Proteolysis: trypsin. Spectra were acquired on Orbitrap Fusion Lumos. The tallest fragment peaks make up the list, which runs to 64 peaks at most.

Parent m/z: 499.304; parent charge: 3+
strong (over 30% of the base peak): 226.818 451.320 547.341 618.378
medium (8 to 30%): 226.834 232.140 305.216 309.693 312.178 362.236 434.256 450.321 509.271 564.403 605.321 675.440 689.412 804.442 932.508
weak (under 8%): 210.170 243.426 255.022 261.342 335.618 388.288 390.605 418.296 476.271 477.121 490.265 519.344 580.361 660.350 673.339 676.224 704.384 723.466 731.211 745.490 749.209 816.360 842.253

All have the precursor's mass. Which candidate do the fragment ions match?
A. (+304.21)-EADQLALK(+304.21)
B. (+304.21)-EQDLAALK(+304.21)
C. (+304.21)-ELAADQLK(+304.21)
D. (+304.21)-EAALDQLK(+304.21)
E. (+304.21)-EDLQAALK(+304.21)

(C)
b and y ions matched to peaks: 4 for A, 4 for B, 8 for C, 6 for D and 4 for E.

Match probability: 95%
Interpreted peaks:
451.32: y1 +K(+304.21)
564.40: y2 +L
434.26: b1 +(+304.21)-E
547.34: b2 +L
618.38: b3 +A
689.41: b4 +A
804.44: b5 +D
932.51: b6 +Q
675.44: y3-17
519.34: a2
305.22: whole tag